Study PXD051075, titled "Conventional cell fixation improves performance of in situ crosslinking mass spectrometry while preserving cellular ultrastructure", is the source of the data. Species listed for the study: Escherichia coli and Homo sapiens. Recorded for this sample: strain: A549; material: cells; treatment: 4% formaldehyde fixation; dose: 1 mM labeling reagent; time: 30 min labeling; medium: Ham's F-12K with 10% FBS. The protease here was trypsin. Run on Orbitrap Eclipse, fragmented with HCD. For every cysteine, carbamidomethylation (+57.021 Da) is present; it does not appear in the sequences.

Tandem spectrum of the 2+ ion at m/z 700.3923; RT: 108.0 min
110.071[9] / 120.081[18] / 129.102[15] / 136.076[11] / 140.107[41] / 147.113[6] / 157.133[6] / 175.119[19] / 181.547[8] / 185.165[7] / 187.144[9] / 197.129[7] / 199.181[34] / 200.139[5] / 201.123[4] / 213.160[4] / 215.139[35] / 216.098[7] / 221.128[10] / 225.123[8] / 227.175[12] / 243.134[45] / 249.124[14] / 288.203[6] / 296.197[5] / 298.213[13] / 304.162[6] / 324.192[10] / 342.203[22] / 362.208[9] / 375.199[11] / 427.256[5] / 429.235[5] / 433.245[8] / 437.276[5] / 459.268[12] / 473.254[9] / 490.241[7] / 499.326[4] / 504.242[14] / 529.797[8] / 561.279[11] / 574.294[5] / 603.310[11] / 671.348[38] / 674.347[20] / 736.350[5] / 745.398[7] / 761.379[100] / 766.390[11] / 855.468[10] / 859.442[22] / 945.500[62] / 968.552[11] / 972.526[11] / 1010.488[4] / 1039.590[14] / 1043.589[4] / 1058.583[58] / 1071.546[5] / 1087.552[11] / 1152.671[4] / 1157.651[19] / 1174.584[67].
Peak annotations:
175.119 → y1
304.162 → y2
375.199 → y3
504.242 → y4
603.310 → y5
674.347 → y6
761.379 → y7
945.500 → y8
473.254 → y8 2+
1058.583 → y9
529.797 → y9 2+
1157.651 → y10
243.134 → b2
342.203 → b3
225.123 → b2-H2O
324.192 → b3-H2O
437.276 → b4-H2O
215.139 → a2
185.165 → internal-LV-CO
213.160 → internal-LV
298.213 → internal-LK[Propionyl]
Putative peptide: ELVLK[Propionyl]SAVEAER
Chance of being right: 0.90
Protein: Dolichyl-diphosphooligosaccharide--protein glycosyltransferase subunit 1 (RPN1, P04843) | Location: 560-571 | Observed mass: 1398.770 Da | Residues whose order the peaks leave open: E1-L2